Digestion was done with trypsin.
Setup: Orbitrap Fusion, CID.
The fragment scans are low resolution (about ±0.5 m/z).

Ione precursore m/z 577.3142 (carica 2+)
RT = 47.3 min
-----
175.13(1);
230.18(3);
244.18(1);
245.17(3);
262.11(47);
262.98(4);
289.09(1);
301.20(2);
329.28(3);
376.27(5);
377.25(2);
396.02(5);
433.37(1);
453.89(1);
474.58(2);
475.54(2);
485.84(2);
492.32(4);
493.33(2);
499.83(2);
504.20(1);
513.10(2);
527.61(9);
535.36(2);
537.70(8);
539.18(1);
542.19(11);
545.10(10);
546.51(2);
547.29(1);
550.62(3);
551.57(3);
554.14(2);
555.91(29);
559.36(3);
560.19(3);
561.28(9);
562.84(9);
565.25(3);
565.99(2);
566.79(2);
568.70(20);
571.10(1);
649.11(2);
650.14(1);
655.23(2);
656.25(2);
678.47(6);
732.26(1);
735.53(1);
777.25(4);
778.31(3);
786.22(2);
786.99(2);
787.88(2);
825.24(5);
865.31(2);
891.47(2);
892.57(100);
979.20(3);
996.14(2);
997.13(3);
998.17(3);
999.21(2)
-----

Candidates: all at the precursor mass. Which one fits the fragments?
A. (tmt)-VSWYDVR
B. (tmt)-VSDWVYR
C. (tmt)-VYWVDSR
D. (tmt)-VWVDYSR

The answer is C, (tmt)-VYWVDSR.

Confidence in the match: 99%
Labelled peaks: 245.17 [y2-NH3], 262.11 [y2], 329.28 [b1], 492.32 [b2], 678.47 [b3], 777.25 [b4], 778.31 [b4 iso1], 825.24 [y6], 892.57 [b5]